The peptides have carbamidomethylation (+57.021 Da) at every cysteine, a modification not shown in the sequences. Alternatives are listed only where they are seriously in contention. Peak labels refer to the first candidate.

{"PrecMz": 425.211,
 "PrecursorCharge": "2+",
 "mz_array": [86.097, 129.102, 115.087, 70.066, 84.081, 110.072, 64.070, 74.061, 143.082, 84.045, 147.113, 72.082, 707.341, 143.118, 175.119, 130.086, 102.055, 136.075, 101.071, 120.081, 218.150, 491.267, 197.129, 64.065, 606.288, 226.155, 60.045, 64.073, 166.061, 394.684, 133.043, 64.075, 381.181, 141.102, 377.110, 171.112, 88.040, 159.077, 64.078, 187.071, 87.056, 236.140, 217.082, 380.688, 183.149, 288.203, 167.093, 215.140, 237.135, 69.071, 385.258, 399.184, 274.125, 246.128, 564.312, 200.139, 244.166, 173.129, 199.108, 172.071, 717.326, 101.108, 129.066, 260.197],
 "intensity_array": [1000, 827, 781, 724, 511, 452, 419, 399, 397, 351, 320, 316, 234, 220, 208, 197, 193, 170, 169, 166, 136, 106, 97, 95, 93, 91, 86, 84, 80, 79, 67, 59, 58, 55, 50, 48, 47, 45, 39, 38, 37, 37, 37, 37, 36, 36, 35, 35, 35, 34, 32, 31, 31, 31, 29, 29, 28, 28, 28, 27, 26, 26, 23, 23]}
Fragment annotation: y1 +K (147.113), y2 +A (218.150), y4 +CI (491.267), y5 +D (606.288), y6 +T (707.341), b2 +AA (143.082), y1-H2O (129.102), y1-NH3 (130.086), y2-H2O (200.139), y7-H2O++ (380.688), y7-NH3++ (381.181), a2 (115.087), TDC internal (377.110), immonium T (74.061), immonium K-NH3 (84.081), immonium L/I (86.097), immonium D (88.040), immonium K (101.108), immonium C(cam) (133.043)
First choice: AATDCIAK
Confidence: 99%
Modifications: only the fixed ones
Elemental formula: C34H60N10O13S
Theoretical neutral mass: 848.4062 Da
Bonds covered: 5 of 7
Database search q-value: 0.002
Organism: Bos taurus
Cleavage: one end was not made by the enzyme

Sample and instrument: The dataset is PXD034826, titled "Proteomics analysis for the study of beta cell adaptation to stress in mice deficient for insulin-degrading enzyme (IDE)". Sample species: Mus musculus. Experimental condition: strain: NOD; material: pancreatic islets. The protein sample was treated with trypsin for digestion. Which instrument? timsTOF. Multiply charged fragments may be listed at their singly charged m/z, since the data were charge-deconvoluted.